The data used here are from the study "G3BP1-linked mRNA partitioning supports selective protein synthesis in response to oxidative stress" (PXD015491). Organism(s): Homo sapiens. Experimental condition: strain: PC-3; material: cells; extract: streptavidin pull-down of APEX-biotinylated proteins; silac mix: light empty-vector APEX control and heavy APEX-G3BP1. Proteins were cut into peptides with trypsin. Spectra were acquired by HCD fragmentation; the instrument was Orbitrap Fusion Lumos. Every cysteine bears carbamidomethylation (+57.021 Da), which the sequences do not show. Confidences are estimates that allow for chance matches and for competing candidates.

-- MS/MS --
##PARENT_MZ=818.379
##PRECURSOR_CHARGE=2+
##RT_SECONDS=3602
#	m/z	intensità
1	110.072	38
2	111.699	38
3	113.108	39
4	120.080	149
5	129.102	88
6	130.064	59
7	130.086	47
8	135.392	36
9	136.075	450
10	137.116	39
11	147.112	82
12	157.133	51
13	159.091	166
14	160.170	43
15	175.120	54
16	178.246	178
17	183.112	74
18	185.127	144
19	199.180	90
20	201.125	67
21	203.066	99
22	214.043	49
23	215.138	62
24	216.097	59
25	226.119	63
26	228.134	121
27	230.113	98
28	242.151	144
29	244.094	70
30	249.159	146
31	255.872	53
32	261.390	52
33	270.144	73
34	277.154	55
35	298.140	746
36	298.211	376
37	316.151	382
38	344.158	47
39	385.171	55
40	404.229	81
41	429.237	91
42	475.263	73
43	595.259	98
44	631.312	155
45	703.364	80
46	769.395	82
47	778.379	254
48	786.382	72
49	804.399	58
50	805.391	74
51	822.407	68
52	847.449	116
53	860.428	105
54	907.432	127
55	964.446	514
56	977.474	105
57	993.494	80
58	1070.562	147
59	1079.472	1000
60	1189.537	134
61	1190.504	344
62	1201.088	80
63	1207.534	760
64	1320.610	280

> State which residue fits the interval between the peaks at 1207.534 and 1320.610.
The observed gap, 113.076, agrees with the residue mass of leucine or isoleucine (L/I), 113.084.

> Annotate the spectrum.
120.080 -> imm F; 183.112 -> internal SL-H2O; 185.127 -> y1; 201.125 -> internal SL; 203.066 -> b2; 216.097 -> internal QD-CO; 242.151 -> internal LQ; 244.094 -> internal QD; 298.140 -> b3-H2O; 298.211 -> y2; 316.151 -> b3; 429.237 -> b4; 595.259 -> y10-H2O++; 631.312 -> y5; 778.379 -> y6; 907.432 -> y7; 964.446 -> y8; 1079.472 -> y9; 1189.537 -> y10-H2O; 1190.504 -> y10-NH3; 1207.534 -> y10; 1320.610 -> y11

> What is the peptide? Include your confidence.
1. DSLLQDGEFSMDLR[+10.0083], confident

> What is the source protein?
Profilin-1 (PFN1, P07737), residues 76 to 89.

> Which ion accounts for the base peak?
The ion y9 accounts for m/z 1079.472: the last 9 residues (DGEFSMDLR), charge 1+.